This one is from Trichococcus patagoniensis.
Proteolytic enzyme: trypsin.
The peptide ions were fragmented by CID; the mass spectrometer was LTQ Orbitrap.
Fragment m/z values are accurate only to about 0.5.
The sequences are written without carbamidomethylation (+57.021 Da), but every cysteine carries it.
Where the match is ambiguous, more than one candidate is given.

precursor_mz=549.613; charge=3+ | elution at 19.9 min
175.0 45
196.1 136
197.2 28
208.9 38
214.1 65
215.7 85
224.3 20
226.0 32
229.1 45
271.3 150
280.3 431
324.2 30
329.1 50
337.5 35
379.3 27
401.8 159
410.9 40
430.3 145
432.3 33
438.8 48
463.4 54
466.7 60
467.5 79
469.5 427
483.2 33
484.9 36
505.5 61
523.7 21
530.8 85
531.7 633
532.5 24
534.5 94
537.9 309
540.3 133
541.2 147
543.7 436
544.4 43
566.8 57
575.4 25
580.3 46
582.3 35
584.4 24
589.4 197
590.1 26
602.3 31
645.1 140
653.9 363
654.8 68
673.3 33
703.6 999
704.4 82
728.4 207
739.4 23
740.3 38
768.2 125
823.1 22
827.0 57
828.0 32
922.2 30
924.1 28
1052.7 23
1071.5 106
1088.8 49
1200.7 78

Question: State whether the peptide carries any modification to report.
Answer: Negative.

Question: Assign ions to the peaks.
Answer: 175.0 is y1 +R; 430.3 is y3 +VR; 215.7 is y3++; 280.3 is y4++ +E; 401.8 is y6++ +KD; 531.7 is y8++ +ME; 589.4 is y9++ +D; 653.9 is y10++ +E; 703.6 is y11++ +V; 469.5 is y11+++; 541.2 is y4-H2O; 224.3 is b2-H2O; 324.2 is b3-NH3; 1071.5 is b9-NH3; 214.1 is a2; 645.1 is y10-H2O++ or y10-NH3++; 543.7 is p-H2O+++

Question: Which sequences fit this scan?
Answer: QIVEDMEKDEVRR
How sure: firm
Other candidates: none in contention

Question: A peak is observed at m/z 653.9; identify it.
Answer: m/z 653.9 represents y10++, namely the last 10 residues (EDMEKDEVRR), charge 2+.